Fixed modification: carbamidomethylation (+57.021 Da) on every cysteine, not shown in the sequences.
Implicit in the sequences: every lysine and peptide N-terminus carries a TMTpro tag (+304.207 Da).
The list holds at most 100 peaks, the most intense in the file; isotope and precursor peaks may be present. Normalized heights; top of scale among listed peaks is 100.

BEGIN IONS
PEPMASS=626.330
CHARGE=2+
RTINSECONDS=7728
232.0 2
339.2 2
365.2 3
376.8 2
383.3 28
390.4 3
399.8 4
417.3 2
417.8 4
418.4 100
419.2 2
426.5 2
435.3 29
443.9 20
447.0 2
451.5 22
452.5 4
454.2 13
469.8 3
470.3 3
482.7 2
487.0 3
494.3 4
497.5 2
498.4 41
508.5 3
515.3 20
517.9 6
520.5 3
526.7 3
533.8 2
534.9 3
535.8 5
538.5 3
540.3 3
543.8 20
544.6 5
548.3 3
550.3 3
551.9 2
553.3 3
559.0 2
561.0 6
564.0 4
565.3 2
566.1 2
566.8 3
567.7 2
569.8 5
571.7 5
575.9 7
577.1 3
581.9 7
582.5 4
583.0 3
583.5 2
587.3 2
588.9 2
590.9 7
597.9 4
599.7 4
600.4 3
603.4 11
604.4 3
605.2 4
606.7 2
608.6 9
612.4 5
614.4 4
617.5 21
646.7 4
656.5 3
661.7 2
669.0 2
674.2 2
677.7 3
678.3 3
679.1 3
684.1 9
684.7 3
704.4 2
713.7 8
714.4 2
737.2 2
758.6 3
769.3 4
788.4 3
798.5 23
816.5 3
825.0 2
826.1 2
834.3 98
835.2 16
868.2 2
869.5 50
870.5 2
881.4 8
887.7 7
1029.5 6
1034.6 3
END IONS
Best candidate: LPPWACGF
Match confidence: very high
Modified residues: only the fixed ones | Molecular formula: C54[13C]7H87N11[15N]2O13S | Monoisotopic mass: 1250.6443 Da | Bond coverage: 6 of 7 | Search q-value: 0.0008 | Source protein: Prolyl endopeptidase-like (Prepl, Q8C167) | Location: 384-391 | Species: Mus musculus | Neutral mass: 1250.645 Da | Specificity: one end was not made by the enzyme | Order not fixed by the main ion series: G7-F8
Peak labels:
- 418.4: b1
- 834.3: y7
- 869.5: b5
- 383.3: y3
- 798.5: b4
- 617.5: prec-H2O++
- 515.3: b2
- 835.2: y7 iso1
- 454.2: y4
- 1029.5: b6
- 612.4: b3
- 870.5: b5 iso1

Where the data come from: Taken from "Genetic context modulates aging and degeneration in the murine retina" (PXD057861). The analysed material came from Mus musculus. Recorded for this sample: material: retina; mixed conditions: nine mouse strains at 4, 12 and 18 months, both sexes, plus pooled carrier channel. Enzyme used for proteolysis: trypsin. How were the spectra acquired? On Orbitrap Eclipse, using CID. Fragment tolerance: 0.5 m/z.